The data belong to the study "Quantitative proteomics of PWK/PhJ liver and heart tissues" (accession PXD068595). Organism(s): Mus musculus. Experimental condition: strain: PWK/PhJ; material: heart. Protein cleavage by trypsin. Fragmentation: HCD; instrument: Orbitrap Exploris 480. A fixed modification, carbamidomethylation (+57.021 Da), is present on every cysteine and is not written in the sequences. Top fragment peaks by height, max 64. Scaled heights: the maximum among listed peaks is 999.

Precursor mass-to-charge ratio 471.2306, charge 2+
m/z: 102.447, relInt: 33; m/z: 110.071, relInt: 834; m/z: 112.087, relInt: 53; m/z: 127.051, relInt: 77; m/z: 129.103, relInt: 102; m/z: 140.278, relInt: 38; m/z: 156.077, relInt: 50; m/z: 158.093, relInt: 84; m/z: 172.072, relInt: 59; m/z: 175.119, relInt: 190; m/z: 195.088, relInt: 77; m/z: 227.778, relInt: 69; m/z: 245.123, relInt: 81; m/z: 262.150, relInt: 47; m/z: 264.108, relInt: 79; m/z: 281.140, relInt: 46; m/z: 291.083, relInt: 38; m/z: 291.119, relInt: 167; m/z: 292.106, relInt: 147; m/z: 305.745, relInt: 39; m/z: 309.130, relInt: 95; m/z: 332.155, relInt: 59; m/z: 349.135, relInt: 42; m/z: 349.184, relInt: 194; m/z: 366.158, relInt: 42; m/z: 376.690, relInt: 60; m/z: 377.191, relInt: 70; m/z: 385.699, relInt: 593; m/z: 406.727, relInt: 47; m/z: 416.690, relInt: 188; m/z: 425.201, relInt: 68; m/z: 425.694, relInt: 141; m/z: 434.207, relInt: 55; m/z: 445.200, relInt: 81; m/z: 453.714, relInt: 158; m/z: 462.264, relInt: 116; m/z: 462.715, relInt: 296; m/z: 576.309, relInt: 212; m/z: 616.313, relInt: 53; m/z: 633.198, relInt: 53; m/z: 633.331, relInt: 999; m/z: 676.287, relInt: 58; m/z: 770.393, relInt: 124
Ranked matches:
* GNHGNISSR 99%
Monoisotopic mass: 940.4475 Da; Backbone bonds with an ion: 7 of 8; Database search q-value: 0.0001; Protein match: 3-ketoacyl-CoA thiolase B, peroxisomal (Acaa1b, Q8VCH0); Position in protein: 159-167; Precursor neutral mass: 940.447 Da
Fragment assignments:
m/z: 102.447, relInt: 33, assignment: unassigned; m/z: 110.071, relInt: 834, assignment: Imm-H; m/z: 112.087, relInt: 53, assignment: Imm-R-NH3; m/z: 127.051, relInt: 77, assignment: unassigned; m/z: 129.103, relInt: 102, assignment: unassigned; m/z: 140.278, relInt: 38, assignment: unassigned; m/z: 156.077, relInt: 50, assignment: unassigned; m/z: 158.093, relInt: 84, assignment: y1-NH3; m/z: 172.072, relInt: 59, assignment: b2; m/z: 175.119, relInt: 190, assignment: y1; m/z: 195.088, relInt: 77, assignment: int HG; m/z: 227.778, relInt: 69, assignment: unassigned; m/z: 245.123, relInt: 81, assignment: y2-NH3; m/z: 262.150, relInt: 47, assignment: y2; m/z: 264.108, relInt: 79, assignment: unassigned; m/z: 281.140, relInt: 46, assignment: a3; m/z: 291.083, relInt: 38, assignment: unassigned; m/z: 291.119, relInt: 167, assignment: b3-H2O; m/z: 292.106, relInt: 147, assignment: b3-NH3; m/z: 305.745, relInt: 39, assignment: unassigned; m/z: 309.130, relInt: 95, assignment: b3; m/z: 332.155, relInt: 59, assignment: y3-NH3; m/z: 349.135, relInt: 42, assignment: unassigned; m/z: 349.184, relInt: 194, assignment: y3; m/z: 366.158, relInt: 42, assignment: unassigned; m/z: 376.690, relInt: 60, assignment: y7-H2O^2+; m/z: 377.191, relInt: 70, assignment: unassigned; m/z: 385.699, relInt: 593, assignment: y7^2+; m/z: 406.727, relInt: 47, assignment: unassigned; m/z: 416.690, relInt: 188, assignment: unassigned; m/z: 425.201, relInt: 68, assignment: unassigned; m/z: 425.694, relInt: 141, assignment: unassigned; m/z: 434.207, relInt: 55, assignment: y8-NH3^2+; m/z: 445.200, relInt: 81, assignment: unassigned; m/z: 453.714, relInt: 158, assignment: unassigned; m/z: 462.264, relInt: 116, assignment: y4; m/z: 462.715, relInt: 296, assignment: p-NH3^2+; m/z: 576.309, relInt: 212, assignment: y5; m/z: 616.313, relInt: 53, assignment: unassigned; m/z: 633.198, relInt: 53, assignment: unassigned; m/z: 633.331, relInt: 999, assignment: y6; m/z: 676.287, relInt: 58, assignment: unassigned; m/z: 770.393, relInt: 124, assignment: y7